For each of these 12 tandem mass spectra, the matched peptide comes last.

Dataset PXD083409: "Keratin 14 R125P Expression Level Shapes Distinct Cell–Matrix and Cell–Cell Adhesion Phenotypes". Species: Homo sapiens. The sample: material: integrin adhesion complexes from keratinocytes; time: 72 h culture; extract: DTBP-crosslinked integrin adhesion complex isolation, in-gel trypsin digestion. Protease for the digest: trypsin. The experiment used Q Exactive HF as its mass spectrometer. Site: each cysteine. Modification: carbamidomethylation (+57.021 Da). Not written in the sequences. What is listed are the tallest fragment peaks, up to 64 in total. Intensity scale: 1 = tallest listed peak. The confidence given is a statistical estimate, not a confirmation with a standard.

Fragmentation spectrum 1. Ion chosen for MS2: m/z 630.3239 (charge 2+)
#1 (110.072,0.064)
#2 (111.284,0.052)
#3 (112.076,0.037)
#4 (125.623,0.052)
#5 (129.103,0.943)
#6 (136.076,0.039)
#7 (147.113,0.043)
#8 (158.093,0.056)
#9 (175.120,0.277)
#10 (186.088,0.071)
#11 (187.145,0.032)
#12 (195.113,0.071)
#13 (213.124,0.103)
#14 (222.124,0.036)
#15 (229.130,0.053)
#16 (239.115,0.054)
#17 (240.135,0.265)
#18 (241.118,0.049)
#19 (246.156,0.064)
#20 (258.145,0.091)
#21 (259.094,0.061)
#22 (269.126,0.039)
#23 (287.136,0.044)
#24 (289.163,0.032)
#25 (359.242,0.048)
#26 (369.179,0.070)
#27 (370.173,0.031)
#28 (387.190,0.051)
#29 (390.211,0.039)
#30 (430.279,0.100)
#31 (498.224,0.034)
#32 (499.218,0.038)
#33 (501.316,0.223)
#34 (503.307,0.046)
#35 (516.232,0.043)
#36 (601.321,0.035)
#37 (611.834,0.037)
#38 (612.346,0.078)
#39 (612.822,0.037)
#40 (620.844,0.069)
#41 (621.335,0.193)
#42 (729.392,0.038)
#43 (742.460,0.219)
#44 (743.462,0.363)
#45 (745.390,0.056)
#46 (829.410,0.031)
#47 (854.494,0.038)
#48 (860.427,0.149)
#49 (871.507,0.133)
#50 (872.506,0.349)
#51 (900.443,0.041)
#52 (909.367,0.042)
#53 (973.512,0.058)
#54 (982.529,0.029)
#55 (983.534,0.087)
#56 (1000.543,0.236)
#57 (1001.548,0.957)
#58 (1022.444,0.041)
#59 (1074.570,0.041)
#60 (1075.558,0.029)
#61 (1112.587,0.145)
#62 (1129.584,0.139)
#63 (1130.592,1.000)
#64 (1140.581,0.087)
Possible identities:
#1 ANTLDNQLTNR - 0.90
Interpreted peaks: {"158.093": "a2", "175.120": "y1", "186.088": "b2", "269.126": "b3-H2O", "287.136": "b3", "289.163": "y2", "390.211": "y3", "498.224": "b5-NH3", "860.427": "y7", "973.512": "y8"}

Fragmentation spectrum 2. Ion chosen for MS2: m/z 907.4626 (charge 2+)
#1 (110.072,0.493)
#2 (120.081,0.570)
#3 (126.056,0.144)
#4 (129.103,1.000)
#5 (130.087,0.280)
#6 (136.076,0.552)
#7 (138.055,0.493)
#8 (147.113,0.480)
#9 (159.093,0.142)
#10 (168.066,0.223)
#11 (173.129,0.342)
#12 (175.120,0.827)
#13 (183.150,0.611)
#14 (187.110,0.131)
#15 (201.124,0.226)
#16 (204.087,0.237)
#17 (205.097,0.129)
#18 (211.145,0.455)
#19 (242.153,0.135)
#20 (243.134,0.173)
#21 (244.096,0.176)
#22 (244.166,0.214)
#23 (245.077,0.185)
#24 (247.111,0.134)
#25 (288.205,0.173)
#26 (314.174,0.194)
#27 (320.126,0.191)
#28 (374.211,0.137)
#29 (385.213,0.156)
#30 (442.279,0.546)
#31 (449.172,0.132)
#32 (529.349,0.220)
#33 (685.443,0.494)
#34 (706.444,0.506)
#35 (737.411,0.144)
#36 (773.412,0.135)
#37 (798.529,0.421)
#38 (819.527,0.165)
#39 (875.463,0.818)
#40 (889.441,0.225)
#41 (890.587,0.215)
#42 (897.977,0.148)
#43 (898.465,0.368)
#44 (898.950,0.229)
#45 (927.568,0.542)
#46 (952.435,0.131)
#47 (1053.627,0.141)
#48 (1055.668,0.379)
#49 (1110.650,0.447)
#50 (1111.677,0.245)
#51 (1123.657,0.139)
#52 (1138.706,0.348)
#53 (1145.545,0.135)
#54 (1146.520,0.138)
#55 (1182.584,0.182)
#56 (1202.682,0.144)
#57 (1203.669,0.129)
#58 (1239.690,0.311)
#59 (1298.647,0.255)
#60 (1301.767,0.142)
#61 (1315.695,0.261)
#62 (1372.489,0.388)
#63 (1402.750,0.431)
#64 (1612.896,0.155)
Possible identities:
#1 GFDEYM(ox)KELGVGIALR - 0.99
Interpreted peaks: {"120.081": "immonium F", "136.076": "immonium Y", "175.120": "y1", "205.097": "b2", "242.153": "int GIA", "288.205": "y2", "320.126": "b3", "449.172": "b4", "529.349": "y5", "685.443": "y7", "798.529": "y8", "875.463": "precursor-CH4SO++", "898.465": "precursor-H2O++", "898.950": "precursor-NH3++", "927.568": "y9", "1055.668": "y10", "1138.706": "y11-CH4SO", "1202.682": "y11", "1301.767": "y12-CH4SO"}

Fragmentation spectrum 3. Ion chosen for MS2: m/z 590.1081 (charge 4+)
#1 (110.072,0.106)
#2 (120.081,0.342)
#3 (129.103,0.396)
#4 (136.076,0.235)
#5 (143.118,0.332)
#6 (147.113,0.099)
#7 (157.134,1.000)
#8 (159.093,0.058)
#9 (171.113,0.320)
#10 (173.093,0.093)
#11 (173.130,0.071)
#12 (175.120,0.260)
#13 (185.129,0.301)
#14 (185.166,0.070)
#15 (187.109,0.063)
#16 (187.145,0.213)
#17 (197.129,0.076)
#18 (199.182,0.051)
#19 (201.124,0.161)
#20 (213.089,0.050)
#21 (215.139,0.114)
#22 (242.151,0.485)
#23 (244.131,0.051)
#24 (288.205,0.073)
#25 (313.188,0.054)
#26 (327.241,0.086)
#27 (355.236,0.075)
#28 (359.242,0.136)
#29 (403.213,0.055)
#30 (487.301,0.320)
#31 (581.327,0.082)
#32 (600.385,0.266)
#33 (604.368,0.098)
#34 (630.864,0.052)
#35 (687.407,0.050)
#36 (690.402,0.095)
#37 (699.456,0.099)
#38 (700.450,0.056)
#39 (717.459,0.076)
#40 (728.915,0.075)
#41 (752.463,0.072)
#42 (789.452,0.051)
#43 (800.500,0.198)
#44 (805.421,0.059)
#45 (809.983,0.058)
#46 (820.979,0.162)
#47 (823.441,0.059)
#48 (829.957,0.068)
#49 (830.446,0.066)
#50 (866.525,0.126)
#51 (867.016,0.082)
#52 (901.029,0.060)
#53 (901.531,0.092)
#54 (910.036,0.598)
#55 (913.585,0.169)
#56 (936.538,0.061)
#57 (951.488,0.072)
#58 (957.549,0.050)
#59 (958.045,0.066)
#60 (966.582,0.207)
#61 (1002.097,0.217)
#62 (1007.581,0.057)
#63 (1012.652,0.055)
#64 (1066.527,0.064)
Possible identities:
#1 ALGLAISLDRPHTVLTVIQAIR - 0.99
Interpreted peaks: {"110.072": "immonium H", "143.118": "int LG-CO", "157.134": "a2", "171.113": "int LG", "173.130": "int IS-CO", "175.120": "y1", "185.129": "b2", "187.145": "int LT-CO", "197.129": "int LT-H2O", "201.124": "int IS", "215.139": "int LT", "242.151": "b3", "288.205": "y2", "313.188": "int IQA", "327.241": "a4", "355.236": "b4", "359.242": "y3", "487.301": "y4", "600.385": "y5", "699.456": "y6", "752.463": "y13++", "800.500": "y7", "809.983": "y14++", "820.979": "b16-H2O++", "866.525": "y15++", "901.029": "y16-H2O++", "901.531": "y16-H2O++ iso1", "910.036": "y16++", "913.585": "y8", "966.582": "y17++", "1002.097": "y18++", "1012.652": "y9"}

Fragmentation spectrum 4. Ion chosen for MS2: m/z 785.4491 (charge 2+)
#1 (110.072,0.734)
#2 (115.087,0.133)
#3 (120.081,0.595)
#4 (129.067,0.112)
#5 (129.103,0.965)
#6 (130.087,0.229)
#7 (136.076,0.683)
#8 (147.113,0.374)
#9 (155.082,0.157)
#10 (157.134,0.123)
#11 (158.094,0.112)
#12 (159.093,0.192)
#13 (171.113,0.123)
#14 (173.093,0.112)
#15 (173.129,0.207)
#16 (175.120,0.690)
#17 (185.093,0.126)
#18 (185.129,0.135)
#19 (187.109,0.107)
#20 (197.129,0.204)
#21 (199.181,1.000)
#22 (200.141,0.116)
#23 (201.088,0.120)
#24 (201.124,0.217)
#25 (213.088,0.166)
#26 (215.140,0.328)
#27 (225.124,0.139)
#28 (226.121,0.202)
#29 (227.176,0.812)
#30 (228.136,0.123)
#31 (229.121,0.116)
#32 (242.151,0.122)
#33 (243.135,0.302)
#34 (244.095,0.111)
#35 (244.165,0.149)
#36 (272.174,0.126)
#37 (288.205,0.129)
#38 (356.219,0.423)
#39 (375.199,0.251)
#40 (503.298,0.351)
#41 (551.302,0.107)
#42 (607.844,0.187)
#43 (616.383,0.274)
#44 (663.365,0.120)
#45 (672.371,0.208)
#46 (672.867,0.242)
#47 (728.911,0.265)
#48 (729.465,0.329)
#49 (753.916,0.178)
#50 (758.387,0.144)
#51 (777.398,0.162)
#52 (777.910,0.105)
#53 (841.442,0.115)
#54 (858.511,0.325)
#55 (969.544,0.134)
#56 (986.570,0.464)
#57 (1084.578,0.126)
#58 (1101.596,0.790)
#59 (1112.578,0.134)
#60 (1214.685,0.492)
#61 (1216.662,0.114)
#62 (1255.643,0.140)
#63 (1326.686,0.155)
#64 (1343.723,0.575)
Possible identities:
#1 ILELDQELIKAER - 0.99
Interpreted peaks: {"158.094": "y1-NH3", "173.093": "int AE-CO", "175.120": "y1", "199.181": "a2", "200.141": "int KA", "201.088": "int AE", "201.124": "int LD-CO", "215.140": "int LE-CO", "225.124": "int LE-H2O", "227.176": "b2", "229.121": "int LD", "243.135": "int LE", "244.095": "int DQ", "356.219": "b3", "375.199": "y3", "503.298": "y4", "551.302": "y9++", "607.844": "y10++", "616.383": "y5", "663.365": "y11-H2O++", "672.371": "y11++", "672.867": "y11++ iso1", "728.911": "y12++", "729.465": "y6", "841.442": "b7", "858.511": "y7", "969.544": "y8-NH3", "986.570": "y8", "1084.578": "y9-NH3", "1101.596": "y9", "1214.685": "y10", "1326.686": "y11-NH3", "1343.723": "y11"}

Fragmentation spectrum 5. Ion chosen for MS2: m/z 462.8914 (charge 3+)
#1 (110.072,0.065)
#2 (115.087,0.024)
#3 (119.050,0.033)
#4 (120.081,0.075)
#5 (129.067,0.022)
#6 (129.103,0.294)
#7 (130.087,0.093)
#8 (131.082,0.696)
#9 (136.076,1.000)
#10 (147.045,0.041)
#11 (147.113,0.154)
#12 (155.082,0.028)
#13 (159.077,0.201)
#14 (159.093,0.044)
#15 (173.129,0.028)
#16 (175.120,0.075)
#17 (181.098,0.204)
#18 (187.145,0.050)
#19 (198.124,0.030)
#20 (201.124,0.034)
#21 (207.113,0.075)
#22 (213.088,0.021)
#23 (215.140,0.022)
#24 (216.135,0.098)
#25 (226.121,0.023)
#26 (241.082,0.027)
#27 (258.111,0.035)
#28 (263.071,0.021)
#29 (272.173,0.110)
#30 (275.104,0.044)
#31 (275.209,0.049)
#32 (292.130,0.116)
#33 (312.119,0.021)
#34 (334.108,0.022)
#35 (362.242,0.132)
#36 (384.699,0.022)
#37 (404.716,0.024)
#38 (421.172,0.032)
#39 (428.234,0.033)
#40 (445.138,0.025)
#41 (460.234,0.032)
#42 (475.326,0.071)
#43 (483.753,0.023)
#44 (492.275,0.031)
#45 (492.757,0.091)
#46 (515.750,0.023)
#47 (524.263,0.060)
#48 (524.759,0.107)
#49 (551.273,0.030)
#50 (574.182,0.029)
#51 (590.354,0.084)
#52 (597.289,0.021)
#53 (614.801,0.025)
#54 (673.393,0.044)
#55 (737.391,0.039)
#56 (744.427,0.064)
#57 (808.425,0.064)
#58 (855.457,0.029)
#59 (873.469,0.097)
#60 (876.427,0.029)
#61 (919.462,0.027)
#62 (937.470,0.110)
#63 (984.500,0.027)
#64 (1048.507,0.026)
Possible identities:
#1 SAYQEAM(ox)DISKK - 0.99
Interpreted peaks: {"129.103": "y1-H2O", "130.087": "y1-NH3", "131.082": "a2", "136.076": "immonium Y", "147.113": "y1", "159.077": "b2", "173.129": "int IS-CO", "198.124": "int SK-H2O", "201.124": "int IS", "216.135": "int SK", "258.111": "int QE", "263.071": "int M(ox)D", "275.209": "y2", "292.130": "int YQ", "334.108": "int AM(ox)D", "362.242": "y3", "404.716": "y7++", "421.172": "int YQE", "460.234": "y8-H2O++", "475.326": "y4", "524.263": "y9-H2O++", "524.759": "y9-NH3++", "590.354": "y5", "614.801": "y10++", "673.393": "y6-CH4SO", "737.391": "y6", "744.427": "y7-CH4SO", "808.425": "y7", "873.469": "y8-CH4SO", "919.462": "y8-H2O", "937.470": "y8", "1048.507": "y9-NH3"}

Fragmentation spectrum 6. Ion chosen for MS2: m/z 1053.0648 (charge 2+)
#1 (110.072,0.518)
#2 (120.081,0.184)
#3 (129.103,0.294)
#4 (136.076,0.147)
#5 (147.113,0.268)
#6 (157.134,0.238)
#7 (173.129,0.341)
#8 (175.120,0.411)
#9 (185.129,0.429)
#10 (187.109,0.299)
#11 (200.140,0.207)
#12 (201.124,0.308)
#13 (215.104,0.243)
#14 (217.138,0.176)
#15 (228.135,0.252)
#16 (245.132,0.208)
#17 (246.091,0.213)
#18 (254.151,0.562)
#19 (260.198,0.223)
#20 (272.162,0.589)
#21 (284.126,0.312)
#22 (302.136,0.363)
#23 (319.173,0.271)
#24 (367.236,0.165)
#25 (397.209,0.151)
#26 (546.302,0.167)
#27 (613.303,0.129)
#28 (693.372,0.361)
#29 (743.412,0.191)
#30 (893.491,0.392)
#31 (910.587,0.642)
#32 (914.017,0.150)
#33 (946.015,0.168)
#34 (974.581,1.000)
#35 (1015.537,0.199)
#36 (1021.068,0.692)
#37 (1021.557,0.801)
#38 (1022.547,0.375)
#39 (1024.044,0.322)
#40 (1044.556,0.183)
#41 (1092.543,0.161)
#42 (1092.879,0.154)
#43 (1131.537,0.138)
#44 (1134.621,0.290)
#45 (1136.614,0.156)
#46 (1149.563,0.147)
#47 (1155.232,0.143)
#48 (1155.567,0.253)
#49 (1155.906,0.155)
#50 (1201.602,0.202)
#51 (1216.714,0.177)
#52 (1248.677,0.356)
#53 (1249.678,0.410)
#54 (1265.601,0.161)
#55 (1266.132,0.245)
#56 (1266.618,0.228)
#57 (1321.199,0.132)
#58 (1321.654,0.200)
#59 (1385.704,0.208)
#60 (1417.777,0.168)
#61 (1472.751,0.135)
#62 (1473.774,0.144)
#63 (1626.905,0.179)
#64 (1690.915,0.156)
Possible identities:
#1 DVSLGGCSLNKPPFLM(ox)LLK - 0.90
Interpreted peaks: {"120.081": "immonium F", "129.103": "y1-H2O", "147.113": "y1", "187.109": "a2", "215.104": "b2", "228.135": "int LGG", "260.198": "y2", "284.126": "b3-H2O", "302.136": "b3", "397.209": "b4-H2O", "893.491": "y16-H2O++", "914.017": "y17-CH4SO++", "946.015": "y17++", "974.581": "y8", "1021.068": "precursor-CH4SO++", "1044.556": "precursor-NH3++", "1216.714": "y10", "1626.905": "y15-CH4SO", "1690.915": "y15"}

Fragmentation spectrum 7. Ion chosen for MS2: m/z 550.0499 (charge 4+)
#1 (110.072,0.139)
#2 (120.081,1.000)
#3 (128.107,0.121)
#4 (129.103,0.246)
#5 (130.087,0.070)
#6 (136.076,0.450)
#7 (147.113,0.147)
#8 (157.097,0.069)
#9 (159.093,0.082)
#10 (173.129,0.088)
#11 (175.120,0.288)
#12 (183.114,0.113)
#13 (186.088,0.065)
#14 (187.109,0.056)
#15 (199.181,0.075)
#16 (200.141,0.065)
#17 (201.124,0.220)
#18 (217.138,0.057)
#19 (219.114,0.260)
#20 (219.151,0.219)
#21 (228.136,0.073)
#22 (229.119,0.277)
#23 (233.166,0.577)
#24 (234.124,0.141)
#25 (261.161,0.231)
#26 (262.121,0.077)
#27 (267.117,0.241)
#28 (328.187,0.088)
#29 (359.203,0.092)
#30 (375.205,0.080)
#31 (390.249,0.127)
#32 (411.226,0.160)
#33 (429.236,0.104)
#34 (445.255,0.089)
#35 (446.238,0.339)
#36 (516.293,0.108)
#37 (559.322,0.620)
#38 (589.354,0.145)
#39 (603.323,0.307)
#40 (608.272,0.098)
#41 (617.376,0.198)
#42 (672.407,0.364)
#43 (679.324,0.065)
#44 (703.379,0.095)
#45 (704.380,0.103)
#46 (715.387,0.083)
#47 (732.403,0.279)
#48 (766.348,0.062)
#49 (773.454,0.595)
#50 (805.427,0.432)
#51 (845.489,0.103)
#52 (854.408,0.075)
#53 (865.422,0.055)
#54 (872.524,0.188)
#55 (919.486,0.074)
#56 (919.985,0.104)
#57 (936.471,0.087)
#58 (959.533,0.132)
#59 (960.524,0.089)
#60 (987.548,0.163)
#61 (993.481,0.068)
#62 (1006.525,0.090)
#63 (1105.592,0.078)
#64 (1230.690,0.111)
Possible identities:
#1 LFVGAENHVASLNLDNISKR - 0.90
Interpreted peaks: {"110.072": "immonium H", "120.081": "immonium F", "175.120": "y1", "228.136": "int VGA", "233.166": "a2", "261.161": "b2", "375.205": "int FVGA", "390.249": "y3", "617.376": "y5", "732.403": "y6", "845.489": "y7", "919.486": "y17++", "919.985": "y17++ iso1", "959.533": "y8", "1230.690": "y11"}

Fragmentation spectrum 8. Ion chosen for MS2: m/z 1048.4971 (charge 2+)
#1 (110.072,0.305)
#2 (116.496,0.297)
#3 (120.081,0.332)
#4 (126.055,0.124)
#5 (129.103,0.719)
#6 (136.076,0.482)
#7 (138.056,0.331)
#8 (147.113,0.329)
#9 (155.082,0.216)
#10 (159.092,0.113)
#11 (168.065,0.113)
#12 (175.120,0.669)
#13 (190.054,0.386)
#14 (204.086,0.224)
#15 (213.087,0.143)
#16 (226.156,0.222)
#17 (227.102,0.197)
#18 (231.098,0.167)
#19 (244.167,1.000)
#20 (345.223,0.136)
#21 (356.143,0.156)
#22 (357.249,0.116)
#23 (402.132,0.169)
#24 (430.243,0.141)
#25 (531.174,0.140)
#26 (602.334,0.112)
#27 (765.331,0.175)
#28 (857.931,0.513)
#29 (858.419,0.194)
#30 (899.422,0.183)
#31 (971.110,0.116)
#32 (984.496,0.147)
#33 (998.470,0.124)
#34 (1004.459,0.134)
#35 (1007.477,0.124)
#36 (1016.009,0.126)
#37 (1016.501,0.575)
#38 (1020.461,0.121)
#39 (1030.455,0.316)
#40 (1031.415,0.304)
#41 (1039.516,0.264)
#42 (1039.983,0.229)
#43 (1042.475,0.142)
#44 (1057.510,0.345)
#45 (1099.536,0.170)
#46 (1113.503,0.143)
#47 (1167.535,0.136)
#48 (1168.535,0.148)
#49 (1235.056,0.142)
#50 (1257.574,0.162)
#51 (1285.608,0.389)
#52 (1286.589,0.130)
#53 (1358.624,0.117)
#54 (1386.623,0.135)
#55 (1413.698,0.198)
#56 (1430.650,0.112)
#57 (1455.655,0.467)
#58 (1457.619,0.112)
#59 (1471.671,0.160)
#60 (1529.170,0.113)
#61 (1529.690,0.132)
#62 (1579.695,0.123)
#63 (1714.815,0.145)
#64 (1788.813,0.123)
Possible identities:
#1 FSM(ox)PGFKGEGPEVDMNLPK - 0.90
Interpreted peaks: {"120.081": "immonium F", "129.103": "y1-H2O", "147.113": "y1", "226.156": "y2-H2O", "244.167": "y2", "357.249": "y3", "430.243": "int PGFK", "602.334": "y5", "857.931": "y16++", "1016.501": "precursor-CH4SO++", "1039.983": "precursor-NH3++", "1099.536": "y10", "1285.608": "y12", "1413.698": "y13", "1430.650": "b14-CH4SO", "1714.815": "y16", "1788.813": "b17-CH4SO"}

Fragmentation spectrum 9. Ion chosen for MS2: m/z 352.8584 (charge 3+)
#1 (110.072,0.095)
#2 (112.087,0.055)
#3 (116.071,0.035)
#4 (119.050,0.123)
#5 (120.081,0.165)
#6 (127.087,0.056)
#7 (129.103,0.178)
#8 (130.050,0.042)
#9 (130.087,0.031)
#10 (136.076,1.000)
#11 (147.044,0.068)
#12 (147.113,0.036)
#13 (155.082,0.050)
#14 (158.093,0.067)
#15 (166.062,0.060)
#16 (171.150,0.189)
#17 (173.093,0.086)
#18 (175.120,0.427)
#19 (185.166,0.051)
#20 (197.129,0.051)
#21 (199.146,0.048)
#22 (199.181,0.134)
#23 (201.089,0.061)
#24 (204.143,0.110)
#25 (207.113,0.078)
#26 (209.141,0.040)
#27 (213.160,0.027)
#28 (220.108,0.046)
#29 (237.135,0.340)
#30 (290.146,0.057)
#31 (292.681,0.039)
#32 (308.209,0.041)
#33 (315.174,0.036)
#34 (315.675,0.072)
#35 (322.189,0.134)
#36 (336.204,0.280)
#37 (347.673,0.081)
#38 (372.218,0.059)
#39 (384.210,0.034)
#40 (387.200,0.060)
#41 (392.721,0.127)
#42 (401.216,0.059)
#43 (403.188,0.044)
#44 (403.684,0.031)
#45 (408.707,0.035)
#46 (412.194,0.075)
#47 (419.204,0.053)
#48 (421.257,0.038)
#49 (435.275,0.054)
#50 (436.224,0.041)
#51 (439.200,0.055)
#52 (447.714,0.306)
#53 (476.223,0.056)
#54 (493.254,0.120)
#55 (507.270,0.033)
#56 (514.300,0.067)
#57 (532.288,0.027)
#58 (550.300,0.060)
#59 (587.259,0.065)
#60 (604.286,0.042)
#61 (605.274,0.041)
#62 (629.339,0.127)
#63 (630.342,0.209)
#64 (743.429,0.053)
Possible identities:
#1 VHVVEGNFR - 0.99
Interpreted peaks: {"110.072": "immonium H", "112.087": "immonium R-NH3", "120.081": "immonium F", "158.093": "y1-NH3", "175.120": "y1", "209.141": "a2", "237.135": "b2", "308.209": "a3", "322.189": "y2", "336.204": "b3", "419.204": "y3-NH3", "435.275": "b4", "476.223": "y4-NH3", "493.254": "y4", "604.286": "y5-H2O", "605.274": "y5-NH3"}

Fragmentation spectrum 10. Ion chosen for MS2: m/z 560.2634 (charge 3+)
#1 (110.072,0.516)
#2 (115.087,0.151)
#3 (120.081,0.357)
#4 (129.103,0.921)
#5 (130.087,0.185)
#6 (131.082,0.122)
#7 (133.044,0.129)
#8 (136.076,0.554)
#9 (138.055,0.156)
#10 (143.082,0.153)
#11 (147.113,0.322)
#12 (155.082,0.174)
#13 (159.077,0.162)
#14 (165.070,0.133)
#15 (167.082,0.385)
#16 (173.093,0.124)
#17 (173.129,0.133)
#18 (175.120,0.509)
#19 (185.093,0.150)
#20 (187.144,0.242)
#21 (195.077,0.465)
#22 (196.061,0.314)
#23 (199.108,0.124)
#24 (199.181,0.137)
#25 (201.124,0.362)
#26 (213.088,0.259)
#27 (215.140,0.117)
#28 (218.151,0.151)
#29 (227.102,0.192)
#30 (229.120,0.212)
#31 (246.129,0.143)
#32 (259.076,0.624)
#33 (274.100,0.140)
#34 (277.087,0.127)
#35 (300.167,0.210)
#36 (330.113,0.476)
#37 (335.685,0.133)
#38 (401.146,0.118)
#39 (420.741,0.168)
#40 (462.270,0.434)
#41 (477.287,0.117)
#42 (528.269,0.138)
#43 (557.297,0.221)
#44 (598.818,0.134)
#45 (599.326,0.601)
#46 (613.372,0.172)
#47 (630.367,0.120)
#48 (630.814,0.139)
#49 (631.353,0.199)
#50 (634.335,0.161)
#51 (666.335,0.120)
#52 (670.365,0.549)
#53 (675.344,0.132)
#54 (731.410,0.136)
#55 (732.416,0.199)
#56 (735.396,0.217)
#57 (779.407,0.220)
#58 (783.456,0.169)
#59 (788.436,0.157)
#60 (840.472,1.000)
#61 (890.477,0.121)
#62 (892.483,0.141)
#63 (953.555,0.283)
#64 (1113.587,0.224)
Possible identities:
#1 EM(ox)AAM(ox)CLGLAHSLSR - 0.99
Interpreted peaks: {"110.072": "immonium H", "115.087": "int AA-CO", "133.044": "immonium C(cam)", "143.082": "int AA", "173.129": "int SL-CO", "175.120": "y1", "201.124": "int SL", "213.088": "b2-CH4SO", "259.076": "b2-H2O", "277.087": "b2", "300.167": "y5++", "330.113": "b3-H2O", "335.685": "y6++", "401.146": "b4-H2O", "420.741": "y8++", "462.270": "y4", "477.287": "y9++", "557.297": "y10++", "598.818": "y11-CH4SO++", "599.326": "y5", "630.814": "y11++", "634.335": "y12-CH4SO++", "666.335": "y12++", "670.365": "y6", "783.456": "y7", "840.472": "y8", "953.555": "y9", "1113.587": "y10"}

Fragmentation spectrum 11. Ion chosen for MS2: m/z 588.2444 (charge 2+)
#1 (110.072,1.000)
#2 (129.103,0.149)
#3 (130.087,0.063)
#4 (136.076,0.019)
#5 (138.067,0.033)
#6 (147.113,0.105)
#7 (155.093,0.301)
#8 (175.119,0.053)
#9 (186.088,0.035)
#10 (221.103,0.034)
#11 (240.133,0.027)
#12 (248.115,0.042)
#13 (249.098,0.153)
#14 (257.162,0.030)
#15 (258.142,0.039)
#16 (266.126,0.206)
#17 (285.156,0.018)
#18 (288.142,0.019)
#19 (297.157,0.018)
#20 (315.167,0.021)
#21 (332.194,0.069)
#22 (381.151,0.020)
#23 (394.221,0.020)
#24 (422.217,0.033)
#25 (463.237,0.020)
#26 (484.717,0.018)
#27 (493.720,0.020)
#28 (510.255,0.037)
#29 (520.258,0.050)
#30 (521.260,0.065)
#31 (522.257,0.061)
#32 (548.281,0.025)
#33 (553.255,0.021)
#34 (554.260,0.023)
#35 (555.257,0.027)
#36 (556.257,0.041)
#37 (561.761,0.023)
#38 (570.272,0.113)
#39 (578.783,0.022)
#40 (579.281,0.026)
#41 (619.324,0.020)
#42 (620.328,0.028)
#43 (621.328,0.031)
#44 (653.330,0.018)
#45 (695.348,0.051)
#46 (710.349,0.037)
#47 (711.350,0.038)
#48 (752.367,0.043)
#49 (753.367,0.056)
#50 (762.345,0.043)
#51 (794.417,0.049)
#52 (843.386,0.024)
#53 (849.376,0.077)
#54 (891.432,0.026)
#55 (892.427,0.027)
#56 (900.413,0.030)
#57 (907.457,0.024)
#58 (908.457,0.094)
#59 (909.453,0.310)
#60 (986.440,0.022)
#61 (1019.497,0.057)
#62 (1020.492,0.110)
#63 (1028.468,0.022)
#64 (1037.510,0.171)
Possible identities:
#1 (ac)-M(ox)HSSSYSYR - 0.99
Interpreted peaks: {"110.072": "immonium H", "136.076": "immonium Y", "175.119": "y1", "484.717": "y8-H2O++", "493.720": "y8++", "570.272": "y4-H2O", "762.345": "y6", "849.376": "y7", "986.440": "y8"}

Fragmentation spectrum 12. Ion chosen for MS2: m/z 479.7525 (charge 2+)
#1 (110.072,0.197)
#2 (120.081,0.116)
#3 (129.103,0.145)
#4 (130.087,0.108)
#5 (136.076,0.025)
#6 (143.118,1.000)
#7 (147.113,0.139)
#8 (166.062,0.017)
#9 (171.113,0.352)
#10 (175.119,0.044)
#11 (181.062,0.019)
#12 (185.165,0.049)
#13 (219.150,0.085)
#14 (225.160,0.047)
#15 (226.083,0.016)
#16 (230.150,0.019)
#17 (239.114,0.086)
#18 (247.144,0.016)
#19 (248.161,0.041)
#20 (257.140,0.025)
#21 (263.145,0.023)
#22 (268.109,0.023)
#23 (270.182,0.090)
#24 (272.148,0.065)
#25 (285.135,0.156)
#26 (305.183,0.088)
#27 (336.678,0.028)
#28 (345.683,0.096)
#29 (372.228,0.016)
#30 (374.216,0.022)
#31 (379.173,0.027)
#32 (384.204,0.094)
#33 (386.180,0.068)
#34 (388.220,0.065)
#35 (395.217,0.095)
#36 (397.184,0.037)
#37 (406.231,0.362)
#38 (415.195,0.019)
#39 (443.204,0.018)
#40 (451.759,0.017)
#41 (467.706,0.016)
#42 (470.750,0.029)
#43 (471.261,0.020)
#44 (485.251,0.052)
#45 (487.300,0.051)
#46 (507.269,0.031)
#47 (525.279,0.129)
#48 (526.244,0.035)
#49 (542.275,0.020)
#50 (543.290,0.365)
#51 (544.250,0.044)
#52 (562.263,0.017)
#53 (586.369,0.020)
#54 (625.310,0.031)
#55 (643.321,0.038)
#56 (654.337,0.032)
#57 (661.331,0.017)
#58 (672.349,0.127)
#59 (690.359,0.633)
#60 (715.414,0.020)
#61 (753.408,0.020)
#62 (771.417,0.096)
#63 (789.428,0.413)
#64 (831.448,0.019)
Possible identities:
#1 QDEVLQAR - 0.90
Interpreted peaks: {"175.119": "y1", "226.083": "b2-H2O", "374.216": "y3", "470.750": "precursor-H2O++", "487.300": "y4", "586.369": "y5", "715.414": "y6"}